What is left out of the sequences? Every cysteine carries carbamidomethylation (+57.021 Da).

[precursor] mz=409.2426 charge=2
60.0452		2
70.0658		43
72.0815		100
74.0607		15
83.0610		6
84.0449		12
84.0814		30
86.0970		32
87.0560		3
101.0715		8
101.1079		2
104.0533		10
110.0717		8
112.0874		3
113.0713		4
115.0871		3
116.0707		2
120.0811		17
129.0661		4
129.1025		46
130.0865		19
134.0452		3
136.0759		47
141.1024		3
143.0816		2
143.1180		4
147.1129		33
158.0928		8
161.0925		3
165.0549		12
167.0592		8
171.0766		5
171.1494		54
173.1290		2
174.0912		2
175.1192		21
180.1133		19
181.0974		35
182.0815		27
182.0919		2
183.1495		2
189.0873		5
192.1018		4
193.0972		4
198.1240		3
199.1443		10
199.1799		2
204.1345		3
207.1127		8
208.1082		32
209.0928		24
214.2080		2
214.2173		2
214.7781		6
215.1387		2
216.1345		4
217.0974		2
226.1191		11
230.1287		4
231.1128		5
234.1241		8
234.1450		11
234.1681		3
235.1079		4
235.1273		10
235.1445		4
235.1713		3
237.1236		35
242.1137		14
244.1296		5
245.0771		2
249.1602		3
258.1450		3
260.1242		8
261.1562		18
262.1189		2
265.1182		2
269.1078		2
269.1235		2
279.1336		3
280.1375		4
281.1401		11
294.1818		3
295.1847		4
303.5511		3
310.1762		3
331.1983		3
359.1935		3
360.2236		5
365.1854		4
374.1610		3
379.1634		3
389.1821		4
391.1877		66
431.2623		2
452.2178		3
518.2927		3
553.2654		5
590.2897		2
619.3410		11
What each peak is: {"y1 +K": 147.1129, "y2 +N": 261.1562, "y3 +V": 360.2236, "y4 +A": 431.2623, "y4 2+": 216.1345, "y5 +S": 518.2927, "y6 +T": 619.3410, "y6 2+": 310.1762, "b2 +VV": 199.1443, "y1-H2O": 129.1025, "y1-NH3": 130.0865, "y2-NH3": 244.1296, "a2": 171.1494, "int. TSA-H2O": 242.1137, "int. SAV": 258.1450, "int. TSA": 260.1242, "int. VTSA": 359.1935, "S immonium": 60.0452, "V immonium": 72.0815, "T immonium": 74.0607, "K-NH3 immonium": 84.0814, "N immonium": 87.0560, "K immonium": 101.1079}
Sequences that fit:
1. VVTSAVNK: 0.99
Modifications: none | Formula: C35H64N10O12 | Monoisotopic mass: 816.4705 Da | Bond coverage: 6 of 7 | Neutral mass: 816.471 Da

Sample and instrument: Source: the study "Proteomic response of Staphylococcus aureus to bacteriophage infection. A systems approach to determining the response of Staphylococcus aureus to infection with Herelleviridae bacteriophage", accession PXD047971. Sample organism: Staphylococcus aureus. Experimental condition: strain: SA191REV (sequence type 239); material: cells; medium: LB. Enzyme: trypsin. The experiment used Q Exactive HF as its mass spectrometer.